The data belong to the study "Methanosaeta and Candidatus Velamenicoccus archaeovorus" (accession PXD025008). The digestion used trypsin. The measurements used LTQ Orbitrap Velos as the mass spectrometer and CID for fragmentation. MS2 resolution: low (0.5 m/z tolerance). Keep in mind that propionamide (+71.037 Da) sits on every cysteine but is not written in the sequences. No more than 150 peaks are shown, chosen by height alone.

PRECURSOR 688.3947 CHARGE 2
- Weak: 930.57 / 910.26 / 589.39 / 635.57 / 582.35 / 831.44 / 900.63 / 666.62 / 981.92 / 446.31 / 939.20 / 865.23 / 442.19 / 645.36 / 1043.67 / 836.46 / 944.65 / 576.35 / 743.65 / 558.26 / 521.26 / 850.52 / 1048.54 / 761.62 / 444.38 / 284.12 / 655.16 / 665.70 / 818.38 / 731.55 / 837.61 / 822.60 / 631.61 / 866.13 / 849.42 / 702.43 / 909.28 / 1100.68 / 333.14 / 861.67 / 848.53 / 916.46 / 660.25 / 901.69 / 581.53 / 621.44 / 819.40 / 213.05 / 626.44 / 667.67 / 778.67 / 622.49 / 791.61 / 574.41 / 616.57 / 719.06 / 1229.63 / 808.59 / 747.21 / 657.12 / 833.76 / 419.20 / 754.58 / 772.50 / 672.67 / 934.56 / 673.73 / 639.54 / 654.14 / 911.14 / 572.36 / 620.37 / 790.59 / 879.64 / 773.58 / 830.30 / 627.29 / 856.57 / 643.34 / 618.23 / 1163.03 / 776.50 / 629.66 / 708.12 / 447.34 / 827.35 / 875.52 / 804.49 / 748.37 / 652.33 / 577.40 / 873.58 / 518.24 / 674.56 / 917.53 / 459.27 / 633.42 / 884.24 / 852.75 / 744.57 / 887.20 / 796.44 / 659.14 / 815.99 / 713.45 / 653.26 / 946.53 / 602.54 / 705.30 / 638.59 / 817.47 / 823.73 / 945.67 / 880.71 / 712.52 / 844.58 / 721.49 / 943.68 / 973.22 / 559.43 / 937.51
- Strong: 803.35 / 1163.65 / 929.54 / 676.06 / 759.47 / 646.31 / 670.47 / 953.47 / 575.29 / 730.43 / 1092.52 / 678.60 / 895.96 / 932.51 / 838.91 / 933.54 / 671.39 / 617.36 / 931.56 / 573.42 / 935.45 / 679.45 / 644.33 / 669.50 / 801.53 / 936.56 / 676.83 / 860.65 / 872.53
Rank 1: IVAYGLIAEIGEK, secure
Monoisotopic mass: 1374.7759 Da; Precursor error: -0.7 ppm; Intensity explained: 25%; Backbone bonds with an ion: 11 of 12; Measured neutral mass: 1374.775 Da; Order not fixed by the main ion series: I1-V2
Annotation: y11 = 1163.65, y9 = 929.54, y7 = 759.47, y6 = 646.31, y5 = 575.29, b7 = 730.43, y10 = 1092.52, b6 = 617.36, b8 = 801.53, y8 = 872.53, y11^2+ = 582.35, y4 = 446.31, b10 = 1043.67, y5 13C = 576.35, y5-NH3 = 558.26, b3 = 284.12, b7 13C = 731.55, b11 = 1100.68, y3 = 333.14, b2 = 213.05, b12 = 1229.63, a4 = 419.20, b6 13C = 618.23, y8 13C = 873.58, b7-H2O = 712.52